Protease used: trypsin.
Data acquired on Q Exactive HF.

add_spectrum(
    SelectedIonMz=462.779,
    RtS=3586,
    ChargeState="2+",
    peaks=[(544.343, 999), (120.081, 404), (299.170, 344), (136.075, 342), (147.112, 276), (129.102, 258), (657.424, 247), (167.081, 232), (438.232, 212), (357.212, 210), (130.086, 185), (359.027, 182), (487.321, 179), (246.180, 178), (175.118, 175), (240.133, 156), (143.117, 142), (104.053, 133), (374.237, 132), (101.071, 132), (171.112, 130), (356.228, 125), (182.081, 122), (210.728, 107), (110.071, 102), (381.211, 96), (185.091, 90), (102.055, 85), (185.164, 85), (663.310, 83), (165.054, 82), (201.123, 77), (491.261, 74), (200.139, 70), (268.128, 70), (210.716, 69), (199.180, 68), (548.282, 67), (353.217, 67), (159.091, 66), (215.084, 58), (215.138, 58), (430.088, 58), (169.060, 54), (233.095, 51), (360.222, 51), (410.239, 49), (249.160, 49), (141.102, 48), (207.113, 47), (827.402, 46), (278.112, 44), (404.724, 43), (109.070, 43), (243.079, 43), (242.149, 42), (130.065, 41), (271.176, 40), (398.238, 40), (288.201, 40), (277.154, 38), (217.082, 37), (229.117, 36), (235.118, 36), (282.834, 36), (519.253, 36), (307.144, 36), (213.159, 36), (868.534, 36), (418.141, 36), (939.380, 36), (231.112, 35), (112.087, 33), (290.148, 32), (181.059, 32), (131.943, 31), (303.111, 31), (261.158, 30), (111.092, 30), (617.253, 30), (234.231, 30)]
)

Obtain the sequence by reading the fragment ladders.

The precursor appears at m/z 462.779 with charge 2+; its neutral mass is 923.543 Da.

y series (read from the C-terminus; start 19.018, water plus a proton):
y1 147.112: +128.094 = K
y2 246.180: +99.068 = V
y3 374.237: +128.057 = Q
y4 487.321: +113.084 = L/I
y5 544.343: +57.022 = G
y6 657.424: +113.081 = L/I
The gap from the last y ion to the whole peptide (MH+) is 267.13, which corresponds to an unassigned stretch

From a start of one proton (1.007), the b ions read from the N-terminal end:
b ion 169.060: +168.053 = an unassigned stretch
b ion 268.128: +99.068 = V
b ion 381.211: +113.083 = L/I
b ion 438.232: +57.021 = G

From these steps alone: [168.053 Da]VLGLQVK. Read L as L or I.

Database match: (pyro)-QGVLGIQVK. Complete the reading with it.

168.053: (pyro)-QG, 168.053 by calculation
Total: 923.544 Da calculated, 923.543 Da from the precursor.

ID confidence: high, 99%
Matched peaks: 147.112 [y1 +K], 246.180 [y2 +V], 374.237 [y3 +Q], 487.321 [y4 +I], 544.343 [y5 +G], 657.424 [y6 +L], 169.060 [b2 +(pyro)-QG], 268.128 [b3 +V], 381.211 [b4 +L], 438.232 [b5 +G], 129.102 [y1-H2O], 130.086 [y1-NH3], 356.228 [y3-H2O], 357.212 [y3-NH3], 240.133 [a3], 353.217 [a4], 410.239 [a5], 299.170 [internal GIQ], 398.238 [internal GIQV], 101.071 [Q immonium]